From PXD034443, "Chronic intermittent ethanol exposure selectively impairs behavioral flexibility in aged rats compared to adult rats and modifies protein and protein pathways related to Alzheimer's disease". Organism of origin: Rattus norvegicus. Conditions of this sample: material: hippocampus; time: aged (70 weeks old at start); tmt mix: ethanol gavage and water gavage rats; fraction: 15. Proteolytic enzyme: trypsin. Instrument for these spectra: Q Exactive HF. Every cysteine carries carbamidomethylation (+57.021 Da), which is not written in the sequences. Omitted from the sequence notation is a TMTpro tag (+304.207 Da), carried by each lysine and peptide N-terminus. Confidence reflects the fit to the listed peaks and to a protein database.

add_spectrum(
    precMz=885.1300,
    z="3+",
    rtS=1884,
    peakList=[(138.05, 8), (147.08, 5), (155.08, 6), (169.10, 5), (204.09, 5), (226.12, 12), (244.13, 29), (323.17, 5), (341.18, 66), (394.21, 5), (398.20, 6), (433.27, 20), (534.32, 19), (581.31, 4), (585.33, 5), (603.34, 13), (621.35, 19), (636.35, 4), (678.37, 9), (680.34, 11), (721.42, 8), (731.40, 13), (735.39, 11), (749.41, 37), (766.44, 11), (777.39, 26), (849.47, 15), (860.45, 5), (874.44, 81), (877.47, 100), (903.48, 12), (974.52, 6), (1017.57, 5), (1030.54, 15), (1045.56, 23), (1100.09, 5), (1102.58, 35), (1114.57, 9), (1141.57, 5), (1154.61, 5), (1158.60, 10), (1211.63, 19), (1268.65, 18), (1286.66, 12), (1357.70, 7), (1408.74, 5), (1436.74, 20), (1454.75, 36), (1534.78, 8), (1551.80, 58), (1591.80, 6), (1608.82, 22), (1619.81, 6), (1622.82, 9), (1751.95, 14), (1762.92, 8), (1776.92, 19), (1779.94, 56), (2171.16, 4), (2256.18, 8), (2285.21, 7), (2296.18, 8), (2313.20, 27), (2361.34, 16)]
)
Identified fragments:
- 147.08: y(1) +Q
- 244.13: y(2) +P
- 341.18: y(3) +P
- 398.20: y(4) +G
- 680.34: y(7) +PQG
- 777.39: y(8) +P
- 874.44: y(9) +P
- 1030.54: y(10) +R
- 1158.60: y(11) +Q
- 1286.66: y(12) +Q
- 1357.70: y(13) +A
- 1454.75: y(14) +P
- 1551.80: y(15) +P
- 1608.82: y(16) +G
- 1776.92: y(18) +PA
- 433.27: b(1) +Q
- 534.32: b(2) +T
- 621.35: b(3) +S
- 749.41: b(4) +Q
- 877.47: b(5) +Q
- 974.52: b(6) +P
- 1045.56: b(7) +A
- 1102.58: b(8) +G
- 1779.94: b(14)
- 1100.09: b(18)²⁺
- 2256.18: b(19) +G
- 2313.20: b(20) +G
- 226.12: y(2)-H2O
- 323.17: y(3)-H2O
- 1141.57: y(11)-NH3
- 1534.78: y(15)-NH3
- 1591.80: y(16)-NH3
- 603.34: b(3)-H2O
- 731.40: b(4)-H2O
- 860.45: b(5)-NH3
- 1762.92: b(14)-NH3
- 2296.18: b(20)-NH3
- 721.42: a(4)
- 849.47: a(5)
- 1017.57: a(7)
- 1751.95: a(14)
- 2285.21: a(20)
- 155.08: int. GP
- 169.10: int. PA
- 394.21: int. PPAQ
- 581.31: int. PAQQR
- 678.37: int. PPAQQR
First choice: QTSQQPAGPPAQQRPPPQGGPPQ
Estimated probability: 0.99
PTMs: only the fixed ones
Molecular formula: C108[13C]7H182N34[15N]2O36
Theoretical neutral mass: 2652.3693 Da
Share of listed intensity explained: 84%
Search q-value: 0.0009
Neutral mass: 2652.368 Da
Cleavage: one end was not made by the enzyme
Order taken from the database: P17-Q18